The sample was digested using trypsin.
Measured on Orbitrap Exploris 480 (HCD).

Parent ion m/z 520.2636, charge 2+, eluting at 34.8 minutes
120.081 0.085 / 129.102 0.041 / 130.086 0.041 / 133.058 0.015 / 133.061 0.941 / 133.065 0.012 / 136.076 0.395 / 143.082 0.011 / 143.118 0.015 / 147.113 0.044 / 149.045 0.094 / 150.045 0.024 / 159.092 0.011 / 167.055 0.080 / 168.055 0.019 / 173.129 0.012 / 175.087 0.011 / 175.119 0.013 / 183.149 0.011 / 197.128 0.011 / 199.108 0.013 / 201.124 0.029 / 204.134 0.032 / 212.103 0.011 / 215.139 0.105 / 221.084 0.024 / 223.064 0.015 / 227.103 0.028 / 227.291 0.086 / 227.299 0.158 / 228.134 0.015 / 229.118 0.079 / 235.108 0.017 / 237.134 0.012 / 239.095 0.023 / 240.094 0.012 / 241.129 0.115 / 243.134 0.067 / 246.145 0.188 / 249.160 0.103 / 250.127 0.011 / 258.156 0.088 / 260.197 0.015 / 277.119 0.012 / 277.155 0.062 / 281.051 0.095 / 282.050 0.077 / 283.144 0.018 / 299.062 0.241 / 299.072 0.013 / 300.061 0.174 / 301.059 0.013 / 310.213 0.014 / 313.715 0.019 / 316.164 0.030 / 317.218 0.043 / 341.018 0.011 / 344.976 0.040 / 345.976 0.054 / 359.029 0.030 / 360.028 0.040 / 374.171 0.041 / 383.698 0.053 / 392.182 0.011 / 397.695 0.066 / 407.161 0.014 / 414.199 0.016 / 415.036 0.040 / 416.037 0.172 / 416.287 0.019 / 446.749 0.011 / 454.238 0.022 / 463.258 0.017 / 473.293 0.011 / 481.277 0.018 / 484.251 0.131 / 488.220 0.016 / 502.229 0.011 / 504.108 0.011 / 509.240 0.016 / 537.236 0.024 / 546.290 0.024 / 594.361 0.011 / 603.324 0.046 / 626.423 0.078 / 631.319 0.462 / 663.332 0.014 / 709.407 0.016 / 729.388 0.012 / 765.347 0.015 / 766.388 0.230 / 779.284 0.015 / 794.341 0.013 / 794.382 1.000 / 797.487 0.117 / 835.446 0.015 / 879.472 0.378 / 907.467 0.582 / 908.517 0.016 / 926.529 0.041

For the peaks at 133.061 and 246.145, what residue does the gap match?
Spacing 113.084 -> leucine or isoleucine (L/I), residue mass 113.084.

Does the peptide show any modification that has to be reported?
None to report.

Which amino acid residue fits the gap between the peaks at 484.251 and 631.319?
The spacing comes out at 147.068. That corresponds to phenylalanine (F), residue mass 147.068.

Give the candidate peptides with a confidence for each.
TRPEFYLN 95%

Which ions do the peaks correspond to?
{"794.38": "b(6)", "133.06": "y(1)", "907.47": "b(7)", "631.32": "b(5)", "136.08": "immonium Y", "879.47": "a(7)", "766.39": "a(6)", "246.15": "y(2)", "484.25": "b(4)", "241.13": "b(2)-17", "249.16": "int. YL-28", "258.16": "b(2)", "120.08": "immonium F", "229.12": "y(2)-17", "397.70": "b(6)^2", "277.16": "int. YL", "603.32": "a(5)", "374.17": "int. PEF", "316.16": "b(5)^2", "227.10": "int. PE", "537.24": "int. PEFY", "454.24": "b(7)^2", "765.35": "y(6)-17", "228.13": "y(2)-18", "199.11": "int. PE-28", "277.12": "int. EF", "392.18": "y(3)-17"}

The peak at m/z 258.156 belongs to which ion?
Identity of m/z 258.156: b(2) - the first 2 residues (TR), charge 1+.